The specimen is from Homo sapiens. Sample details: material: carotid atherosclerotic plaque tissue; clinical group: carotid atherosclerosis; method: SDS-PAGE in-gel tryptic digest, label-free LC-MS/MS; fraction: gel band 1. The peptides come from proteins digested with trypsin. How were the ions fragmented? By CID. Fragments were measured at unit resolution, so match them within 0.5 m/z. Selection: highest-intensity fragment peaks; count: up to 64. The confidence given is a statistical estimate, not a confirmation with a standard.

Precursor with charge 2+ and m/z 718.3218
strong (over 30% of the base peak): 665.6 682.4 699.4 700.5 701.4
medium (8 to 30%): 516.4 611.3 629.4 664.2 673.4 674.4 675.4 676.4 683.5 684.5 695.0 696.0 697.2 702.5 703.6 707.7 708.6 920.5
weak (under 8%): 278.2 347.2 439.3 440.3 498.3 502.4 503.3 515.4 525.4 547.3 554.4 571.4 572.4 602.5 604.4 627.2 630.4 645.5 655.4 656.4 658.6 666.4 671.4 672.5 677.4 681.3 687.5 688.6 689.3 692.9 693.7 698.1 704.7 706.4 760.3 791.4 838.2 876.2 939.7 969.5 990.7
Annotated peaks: 547.3 = y5 | 676.4 = y6 | 791.4 = y7 | 920.5 = y8 | 516.4 = b4 | 760.3 = b6 | 498.3 = b4-H2O | 627.2 = b5-H2O | 677.4 = y6 iso1
Top hit: (fo)-NMNKEDEGEITK (prob. 25%)